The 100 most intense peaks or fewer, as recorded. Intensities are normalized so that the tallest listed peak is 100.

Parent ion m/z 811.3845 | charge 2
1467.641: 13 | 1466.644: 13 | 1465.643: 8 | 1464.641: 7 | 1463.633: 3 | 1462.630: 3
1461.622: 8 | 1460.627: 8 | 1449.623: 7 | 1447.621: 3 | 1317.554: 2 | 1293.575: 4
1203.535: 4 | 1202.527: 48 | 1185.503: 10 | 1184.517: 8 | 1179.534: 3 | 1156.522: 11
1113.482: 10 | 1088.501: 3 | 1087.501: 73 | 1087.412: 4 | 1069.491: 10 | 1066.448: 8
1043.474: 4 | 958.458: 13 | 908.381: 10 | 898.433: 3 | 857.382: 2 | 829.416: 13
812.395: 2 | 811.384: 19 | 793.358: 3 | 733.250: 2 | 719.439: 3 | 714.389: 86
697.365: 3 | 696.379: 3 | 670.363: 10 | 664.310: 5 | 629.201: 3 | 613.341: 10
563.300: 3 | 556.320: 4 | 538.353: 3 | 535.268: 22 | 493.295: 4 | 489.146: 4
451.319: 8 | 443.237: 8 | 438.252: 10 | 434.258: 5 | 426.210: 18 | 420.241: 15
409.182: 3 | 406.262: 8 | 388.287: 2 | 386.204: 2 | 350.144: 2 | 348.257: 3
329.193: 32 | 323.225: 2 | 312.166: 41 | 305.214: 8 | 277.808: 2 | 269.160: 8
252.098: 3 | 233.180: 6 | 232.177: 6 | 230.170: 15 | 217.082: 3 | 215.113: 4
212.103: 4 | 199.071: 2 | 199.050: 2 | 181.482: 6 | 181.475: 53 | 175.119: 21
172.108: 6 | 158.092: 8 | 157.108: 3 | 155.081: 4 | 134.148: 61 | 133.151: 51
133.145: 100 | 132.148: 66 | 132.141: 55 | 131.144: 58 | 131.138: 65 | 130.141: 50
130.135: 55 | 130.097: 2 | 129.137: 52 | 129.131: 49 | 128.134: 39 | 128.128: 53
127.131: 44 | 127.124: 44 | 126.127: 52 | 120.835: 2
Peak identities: 175.12 is y1, 329.19 is y3, 443.24 is y4, 556.32 is y5, 613.34 is y6, 714.39 is y7, 829.42 is y8, 958.46 is y9, 1087.50 is y10, 1202.53 is y11, 420.24 is b1, 535.27 is b2, 664.31 is b3, 793.36 is b4, 908.38 is b5, 1066.45 is b7, 1179.53 is b8, 1293.58 is b9, 157.11 is y1-H2O, 158.09 is y1-NH3, 215.11 is y2-NH3, 312.17 is y3-NH3, 426.21 is y4-NH3, 696.38 is y7-H2O, 697.37 is y7-NH3, 1069.49 is y10-H2O, 1184.52 is y11-H2O, 1185.50 is y11-NH3, 811.38 is precursor(2+), 155.08 is internal PG, 199.07 is internal DT-H2O, 212.10 is internal NP, 217.08 is internal DT, 386.20 is internal TGLN, 489.15 is internal N[Deamidated]EED, 305.21 is whole tag, 126.13 is reporter ion, 127.12 is reporter ion, 127.13 is reporter ion, 128.13 is reporter ion, 128.13 is reporter ion, 129.13 is reporter ion, 129.14 is reporter ion, 130.14 is reporter ion, 130.14 is reporter ion, 131.14 is reporter ion, 131.14 is reporter ion, 132.14 is reporter ion, 132.15 is reporter ion, 133.15 is reporter ion, 133.15 is reporter ion, 134.15 is reporter ion, 1088.50 is y10 M+1, 1203.54 is y11 M+1
Leading candidate: [TMTpro]-DN[Deamidated]EEDTGLNPGR
P(correct): 0.99
Other contenders: none in contention
Modifications: a TMTpro tag on the N-terminus and deamidation on N2 | Share of listed intensity explained: 83% | Taxon: Mus musculus | Precursor neutral mass: 1620.754 Da | Order not shown by the fragments: P10-G11

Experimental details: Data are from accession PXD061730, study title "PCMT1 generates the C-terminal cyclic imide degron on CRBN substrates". Organisms in this study: Homo sapiens and Mus musculus. Proteins were proteolysed with trypsin. Instrument used: Orbitrap Eclipse. Fragmentation used: HCD.